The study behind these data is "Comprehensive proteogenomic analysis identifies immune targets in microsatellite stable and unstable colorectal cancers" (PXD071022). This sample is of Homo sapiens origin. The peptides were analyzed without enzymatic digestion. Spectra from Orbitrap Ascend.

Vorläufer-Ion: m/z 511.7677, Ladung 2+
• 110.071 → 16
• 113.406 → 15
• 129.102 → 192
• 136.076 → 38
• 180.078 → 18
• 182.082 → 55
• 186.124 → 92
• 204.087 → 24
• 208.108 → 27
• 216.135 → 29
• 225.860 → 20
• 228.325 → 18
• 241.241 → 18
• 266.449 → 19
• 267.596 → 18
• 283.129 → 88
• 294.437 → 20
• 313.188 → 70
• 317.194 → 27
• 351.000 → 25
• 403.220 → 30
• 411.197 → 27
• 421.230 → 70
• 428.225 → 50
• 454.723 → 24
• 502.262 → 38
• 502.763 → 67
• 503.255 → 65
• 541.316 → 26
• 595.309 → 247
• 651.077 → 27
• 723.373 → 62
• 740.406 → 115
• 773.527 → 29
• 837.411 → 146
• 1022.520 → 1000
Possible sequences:
1. GKNQPSKTY: very strong, 99%
Modifications: none
Molecular formula: C44H71N13O15
Calculated monoisotopic mass: 1021.5193 Da
Precursor error: +1.6 ppm
Explained intensity: 42%
Backbone bonds with an ion: 5 of 8
Protein match: SPRY domain-containing SOCS box protein 1 (SPSB1, Q96BD6)
Location: 153-161
Organism: Homo sapiens
Order not shown by the fragments: G1-K2, P5-K7
Peaks accounted for: 182.082 is y1, 283.129 is y2, 595.309 is y5, 723.373 is y6, 837.411 is y7, 186.124 is b2, 428.225 is b4, 740.406 is b7, 421.230 is b8++, 411.197 is b4-NH3, 502.763 is precursor-H2O++, 503.255 is precursor-NH3++, 313.188 is internal-PSK, 136.076 is imm Y